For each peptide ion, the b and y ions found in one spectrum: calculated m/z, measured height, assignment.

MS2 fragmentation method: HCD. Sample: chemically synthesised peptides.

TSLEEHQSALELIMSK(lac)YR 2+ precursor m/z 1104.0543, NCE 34
<peaks>
{175.119, 39.7} "y1"
{338.182, 8.0} "y2"
{625.330, 14.6} "y4"
{697.315, 27.6} "b6"
{756.371, 40.8} "y5"
{824.430, 24.8} "y13(2+)"
{825.374, 20.7} "b7"
{869.455, 21.6} "y6"
{912.406, 10.7} "b8"
{982.539, 38.8} "y7"
{1111.582, 32.1} "y8"
{1224.666, 36.0} "y9"
{1295.703, 38.5} "y10"
{1338.654, 10.8} "b12"
{1382.735, 100.0} "y11"
{1510.793, 66.8} "y12"
{1647.852, 25.2} "y13"
{1776.895, 11.8} "y14"
</peaks>

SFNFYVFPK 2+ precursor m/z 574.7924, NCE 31
<peaks>
{147.113, 20.8} "y1"
{235.108, 39.2} "b2"
{244.166, 100.0} "y2"
{327.186, 3.6} "y5(2+)"
{349.151, 13.8} "b3"
{391.234, 54.7} "y3"
{400.721, 1.7} "y6(2+)"
{490.302, 14.1} "y4"
{496.219, 4.5} "b4"
{653.366, 24.6} "y5"
{659.282, 0.7} "b5"
{758.351, 1.4} "b6"
{800.434, 26.7} "y6"
{905.419, 0.1} "b7"
{914.477, 38.4} "y7"
{1061.546, 0.3} "y8"
</peaks>

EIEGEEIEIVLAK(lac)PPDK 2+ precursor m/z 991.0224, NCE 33
<peaks>
{147.113, 5.6} "y1"
{243.134, 13.3} "b2"
{359.193, 8.4} "y3"
{372.177, 6.4} "b3"
{456.245, 100.0} "y4"
{558.241, 11.3} "b5"
{656.361, 21.7} "y5"
{687.283, 14.1} "b6"
{727.398, 10.8} "y6"
{800.367, 10.4} "b7"
{840.483, 13.9} "y7"
{929.410, 10.7} "b8"
{939.551, 17.4} "y8"
{1052.635, 8.9} "y9"
{1181.678, 11.9} "y10"
</peaks>

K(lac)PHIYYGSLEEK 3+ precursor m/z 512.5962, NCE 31
<peaks>
{147.113, 90.0} "y1"
{218.121, 4.1} "b3(2+)"
{259.645, 5.9} "y4(2+)"
{274.663, 4.3} "b4(2+)"
{276.155, 41.7} "y2"
{298.176, 10.0} "b2"
{331.671, 2.7} "y6(2+)"
{405.198, 19.1} "y3"
{413.203, 2.5} "y7(2+)"
{435.235, 72.9} "b3"
{509.753, 1.2} "b8(2+)"
{518.282, 19.5} "y4"
{548.319, 62.3} "b4"
{605.314, 33.7} "y5"
{619.806, 2.4} "y10(2+)"
{662.336, 100.0} "y6"
{668.333, 0.8} "y11(2+)"
{695.338, 1.6} "b11(2+)"
{825.399, 42.2} "y7"
{874.446, 5.3} "b6"
{931.467, 7.7} "b7"
{988.462, 9.4} "y8"
{1018.499, 6.5} "b8"
{1101.546, 5.5} "y9"
</peaks>

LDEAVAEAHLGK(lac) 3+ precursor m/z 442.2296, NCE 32
<peaks>
{110.071, 25.4} "y1(2+)"
{229.118, 36.5} "b2"
{276.155, 11.0} "y2"
{299.171, 2.3} "y5(2+)"
{358.161, 8.7} "b3"
{363.693, 7.5} "y6(2+)"
{389.239, 2.9} "y3"
{399.211, 12.4} "y7(2+)"
{429.198, 1.9} "b4"
{448.745, 10.7} "y8(2+)"
{528.266, 0.3} "b5"
{548.785, 4.3} "y10(2+)"
{599.304, 1.8} "b6"
{606.299, 6.8} "y11(2+)"
{726.378, 100.0} "y6"
{797.415, 45.9} "y7"
{896.484, 16.9} "y8"
{967.521, 8.9} "y9"
</peaks>

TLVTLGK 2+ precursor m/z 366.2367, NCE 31
<peaks>
{147.113, 63.7} "y1"
{204.134, 0.1} "y2"
{209.637, 0.1} "y4(2+)"
{215.139, 3.4} "b2"
{314.207, 27.5} "b3"
{317.218, 28.5} "y3"
{415.255, 15.4} "b4"
{418.266, 100.0} "y4"
{517.334, 0.1} "y5"
{585.361, 4.5} "b6"
</peaks>

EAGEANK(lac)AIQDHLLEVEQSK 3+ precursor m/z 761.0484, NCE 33
<peaks>
{147.113, 40.5} "y1"
{181.605, 20.0} "y3(2+)"
{201.087, 47.5} "b2"
{234.145, 52.5} "y2"
{258.108, 79.0} "b3"
{362.203, 38.3} "y3"
{387.151, 11.5} "b4"
{491.246, 54.6} "y4"
{541.796, 26.8} "y9(2+)"
{590.314, 38.1} "y5"
{599.309, 13.0} "y10(2+)"
{663.338, 19.9} "y11(2+)"
{719.357, 47.7} "y6"
{719.880, 68.7} "y12(2+)"
{755.399, 100.0} "y13(2+)"
{832.441, 78.2} "y7"
{855.457, 58.3} "y14(2+)"
{912.479, 70.0} "y15(2+)"
{945.525, 42.9} "y8"
{947.997, 66.5} "y16(2+)"
{1012.518, 10.7} "y17(2+)"
{1041.029, 32.7} "y18(2+)"
{1082.584, 37.5} "y9"
{1197.611, 47.3} "y10"
{1325.670, 44.0} "y11"
{1438.754, 30.9} "y12"
{1509.791, 29.0} "y13"
</peaks>

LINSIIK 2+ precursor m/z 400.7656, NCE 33
<peaks>
{147.113, 29.3} "y1"
{227.175, 37.7} "b2"
{260.197, 27.1} "y2"
{428.250, 100.0} "b4"
{460.313, 25.8} "y4"
{574.356, 77.4} "y5"
{687.440, 62.9} "y6"
</peaks>

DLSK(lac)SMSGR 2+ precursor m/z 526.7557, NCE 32
<peaks>
{175.119, 12.9} "y1"
{229.118, 39.1} "b2"
{232.140, 9.6} "y2"
{258.637, 0.1} "b4(2+)"
{302.153, 5.0} "b5(2+)"
{316.150, 5.3} "b3"
{319.172, 14.6} "y3"
{367.673, 0.4} "b6(2+)"
{369.184, 9.2} "y6(2+)"
{412.700, 14.8} "y7(2+)"
{450.213, 20.6} "y4"
{469.242, 1.6} "y8(2+)"
{516.266, 1.4} "b4"
{537.245, 100.0} "y5"
{603.298, 1.0} "b5"
{737.361, 27.4} "y6"
{824.393, 70.8} "y7"
</peaks>

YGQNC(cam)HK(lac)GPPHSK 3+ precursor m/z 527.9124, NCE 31
<peaks>
{147.113, 56.2} "y1"
{221.092, 65.0} "b2"
{234.145, 100.0} "y2"
{283.158, 7.9} "y5(2+)"
{349.151, 26.6} "b3"
{371.204, 25.0} "y3"
{411.727, 11.8} "y7(2+)"
{468.257, 33.1} "y4"
{480.257, 50.1} "y8(2+)"
{509.214, 2.7} "b8(2+)"
{565.309, 62.8} "y5"
{606.267, 2.1} "b10(2+)"
{622.331, 95.0} "y6"
{709.833, 36.9} "y12(2+)"
{822.447, 44.4} "y7"
{959.506, 12.7} "y8"
</peaks>

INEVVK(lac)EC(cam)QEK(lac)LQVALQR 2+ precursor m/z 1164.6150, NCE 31
<peaks>
{175.119, 71.9} "y1"
{228.134, 31.8} "b2"
{303.178, 42.2} "y2"
{357.177, 88.7} "b3"
{416.262, 39.6} "y3"
{456.245, 57.9} "b4"
{487.299, 100.0} "y4"
{555.314, 53.1} "b5"
{586.367, 42.7} "y5"
{714.426, 66.7} "y6"
{722.882, 1.9} "y11(2+)"
{755.430, 22.0} "b6"
{827.510, 44.7} "y7"
{884.472, 7.7} "b7"
{1027.626, 19.3} "y8"
{1044.503, 0.6} "b8"
{1051.052, 0.4} "y16(2+)"
{1156.668, 27.5} "y9"
{1284.727, 18.8} "y10"
{1444.758, 12.0} "y11"
{1573.800, 13.8} "y12"
{1912.969, 0.6} "b15"
</peaks>

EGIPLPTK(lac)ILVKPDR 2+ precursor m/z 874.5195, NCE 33
<peaks>
{175.119, 31.5} "y1"
{187.071, 20.7} "b2"
{300.155, 7.4} "b3"
{387.199, 24.3} "y3"
{397.208, 11.6} "b4"
{510.292, 2.4} "b5"
{515.294, 20.4} "y4"
{520.827, 2.7} "y8(2+)"
{571.351, 2.3} "y9(2+)"
{614.362, 13.3} "y5"
{619.877, 78.8} "y10(2+)"
{676.419, 8.1} "y11(2+)"
{724.945, 27.6} "y12(2+)"
{727.446, 23.2} "y6"
{840.530, 19.6} "y7"
{1040.646, 9.4} "y8"
{1141.694, 9.7} "y9"
{1238.747, 100.0} "y10"
{1351.831, 9.3} "y11"
{1448.884, 43.2} "y12"
</peaks>

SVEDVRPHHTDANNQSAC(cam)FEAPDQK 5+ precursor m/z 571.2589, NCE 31
<peaks>
{138.089, 1.1} "y2(2+)"
{147.113, 27.7} "y1"
{187.108, 38.7} "b2"
{244.129, 26.0} "y4(2+)"
{275.171, 40.4} "y2"
{279.648, 2.1} "y5(2+)"
{353.177, 9.9} "b9(3+)"
{390.198, 8.2} "y3"
{417.703, 4.7} "y7(2+)"
{425.202, 2.9} "b11(3+)"
{431.177, 1.7} "b4"
{460.733, 4.9} "b8(2+)"
{487.251, 100.0} "y4"
{497.719, 7.6} "y8(2+)"
{524.910, 1.6} "b14(3+)"
{558.288, 66.1} "y5"
{567.596, 9.2} "b15(3+)"
{596.607, 3.9} "b16(3+)"
{620.286, 6.1} "b17(3+)"
{637.300, 2.4} "b11(2+)"
{672.818, 22.9} "b12(2+)"
{673.629, 2.3} "b18(3+)"
{687.331, 44.6} "y6"
{722.980, 4.1} "y19(3+)"
{729.840, 27.8} "b13(2+)"
{786.861, 7.1} "b14(2+)"
{834.399, 25.0} "y7"
{850.890, 17.2} "b15(2+)"
{920.458, 0.9} "b8"
{922.416, 5.1} "y24(3+)"
{929.925, 7.3} "b17(2+)"
{994.430, 28.7} "y8"
{1009.940, 4.8} "b18(2+)"
{1065.467, 1.6} "y9"
{1083.474, 2.7} "b19(2+)"
{1152.499, 1.2} "y10"
{1273.592, 0.8} "b11"
</peaks>